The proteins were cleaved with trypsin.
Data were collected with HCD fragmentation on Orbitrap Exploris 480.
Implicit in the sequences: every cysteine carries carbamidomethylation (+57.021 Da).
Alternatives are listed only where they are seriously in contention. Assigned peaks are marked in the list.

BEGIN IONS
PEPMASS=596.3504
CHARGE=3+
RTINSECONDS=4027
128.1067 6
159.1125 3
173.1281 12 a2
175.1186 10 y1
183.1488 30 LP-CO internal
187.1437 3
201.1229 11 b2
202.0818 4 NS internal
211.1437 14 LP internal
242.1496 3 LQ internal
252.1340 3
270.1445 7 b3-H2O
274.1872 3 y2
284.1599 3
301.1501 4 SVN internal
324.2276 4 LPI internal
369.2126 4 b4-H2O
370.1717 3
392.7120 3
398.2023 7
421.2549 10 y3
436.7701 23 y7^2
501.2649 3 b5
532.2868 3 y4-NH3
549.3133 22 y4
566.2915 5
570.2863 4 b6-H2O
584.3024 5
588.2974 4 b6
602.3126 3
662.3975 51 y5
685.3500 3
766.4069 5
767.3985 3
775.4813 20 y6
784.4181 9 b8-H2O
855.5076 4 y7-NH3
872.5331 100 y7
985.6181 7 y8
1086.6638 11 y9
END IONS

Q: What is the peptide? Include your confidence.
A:
  VTSVNSLTLPILQFVR [99%]

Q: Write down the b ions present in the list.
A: b2, b5 and b6.

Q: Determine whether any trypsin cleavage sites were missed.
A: No.

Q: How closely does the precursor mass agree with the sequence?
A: Error -3.3 ppm vs. calculated m/z 596.3524.

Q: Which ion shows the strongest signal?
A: Peak m/z 872.5331 -> y7: the last 7 residues (PILQFVR), charge 1+.